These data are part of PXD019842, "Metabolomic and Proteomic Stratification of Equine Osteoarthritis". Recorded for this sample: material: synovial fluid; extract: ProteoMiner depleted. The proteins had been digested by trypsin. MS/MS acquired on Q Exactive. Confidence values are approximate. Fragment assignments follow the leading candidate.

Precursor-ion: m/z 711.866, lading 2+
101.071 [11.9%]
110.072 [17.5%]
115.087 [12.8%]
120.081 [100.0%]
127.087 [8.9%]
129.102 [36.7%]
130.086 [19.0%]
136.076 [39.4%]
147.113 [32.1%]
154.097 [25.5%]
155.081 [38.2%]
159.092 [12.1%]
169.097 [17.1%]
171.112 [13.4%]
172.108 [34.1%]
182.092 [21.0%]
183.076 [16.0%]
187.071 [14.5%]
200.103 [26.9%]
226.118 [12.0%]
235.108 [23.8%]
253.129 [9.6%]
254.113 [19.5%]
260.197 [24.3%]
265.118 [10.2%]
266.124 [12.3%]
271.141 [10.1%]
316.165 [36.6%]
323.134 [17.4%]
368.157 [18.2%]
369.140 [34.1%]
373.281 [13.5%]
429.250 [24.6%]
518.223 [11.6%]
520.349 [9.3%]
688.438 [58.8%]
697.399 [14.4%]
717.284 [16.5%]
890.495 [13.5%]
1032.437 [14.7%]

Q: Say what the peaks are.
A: 147.113 is y1 +K | 260.197 is y2 +L | 373.281 is y3 +I | 520.349 is y4 +F | 688.438 is y6 +PA | 890.495 is y8 +SD | 200.103 is b2 +QA | 271.141 is b3 +A | 129.102 is y1-H2O | 130.086 is y1-NH3 | 182.092 is b2-H2O | 183.076 is b2-NH3 | 253.129 is b3-H2O | 254.113 is b3-NH3 | 368.157 is b4-H2O | 369.140 is b4-NH3 | 717.284 is b7-H2O | 1032.437 is b10-H2O | 101.071 is a1 | 172.108 is a2 | 169.097 is int(PA) | 187.071 is int(AD) | 235.108 is int(FS) | 316.165 is int(PAF) | 429.250 is int(PAFI) | 120.081 is imm. F

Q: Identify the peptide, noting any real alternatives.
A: {"QAADFSDPAFILK": "firm"}

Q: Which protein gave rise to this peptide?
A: Serpin family D member 1 (SERPIND1, F7BM31), residues 246 to 258.

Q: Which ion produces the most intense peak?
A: Peak at m/z 120.081, assigned imm. F: the immonium ion of phenylalanine.

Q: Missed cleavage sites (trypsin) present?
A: No site was missed.

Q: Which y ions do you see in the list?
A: y1, y2, y3, y4, y6 and y8.